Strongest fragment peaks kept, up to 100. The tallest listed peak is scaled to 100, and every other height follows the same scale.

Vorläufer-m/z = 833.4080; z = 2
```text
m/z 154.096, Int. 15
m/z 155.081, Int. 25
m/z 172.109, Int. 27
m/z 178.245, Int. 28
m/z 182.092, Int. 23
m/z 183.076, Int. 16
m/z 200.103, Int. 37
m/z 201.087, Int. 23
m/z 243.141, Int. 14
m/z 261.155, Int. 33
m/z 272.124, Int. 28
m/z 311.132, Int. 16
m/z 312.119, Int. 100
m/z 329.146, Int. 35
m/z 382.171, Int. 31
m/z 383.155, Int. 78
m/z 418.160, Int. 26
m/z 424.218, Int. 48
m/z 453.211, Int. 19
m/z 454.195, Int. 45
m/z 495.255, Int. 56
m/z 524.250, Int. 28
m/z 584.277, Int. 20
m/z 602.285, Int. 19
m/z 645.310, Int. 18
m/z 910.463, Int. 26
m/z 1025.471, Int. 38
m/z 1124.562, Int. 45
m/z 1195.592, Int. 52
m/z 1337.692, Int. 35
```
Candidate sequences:
- QAEAAAVDSNTLAYNK [99%]
PTMs: none
Elemental formula: C70H112N20O27
Calculated monoisotopic mass: 1664.8006 Da
Error: +0.5 ppm
Explained intensity: 79%
Bonds covered: 8 of 15
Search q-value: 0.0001
From protein: Solute-binding protein family 3/N-terminal domain-containing protein (g.15022, A0A1B6EHE6)
Location: 178-193
Observed mass: 1664.801 Da
Residues the ladder does not order: Q1-A2, V7-D8, S9-L12, N15-K16
Ion assignments: 172.109 a2, 182.092 b2-H2O, 183.076 b2-NH3, 200.103 b2, 201.087 int(AE), 261.155 y2, 272.124 int(AEA), 311.132 b3-H2O, 312.119 b3-NH3, 329.146 b3, 382.171 b4-H2O, 383.155 b4-NH3, 418.160 int(DSNT), 424.218 y3, 453.211 b5-H2O, 454.195 b5-NH3, 495.255 y4, 524.250 b6-H2O, 910.463 y8, 1124.562 y10, 1195.592 y11

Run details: Experimental condition: organism: Cuerna striata; material: spermatostyles (pooled from several males); extract: SDS-PAGE gel slice, in-gel tryptic digest; fraction: gel slice 3. The digest was prepared with trypsin. Note that the instrument was Orbitrap Fusion Lumos.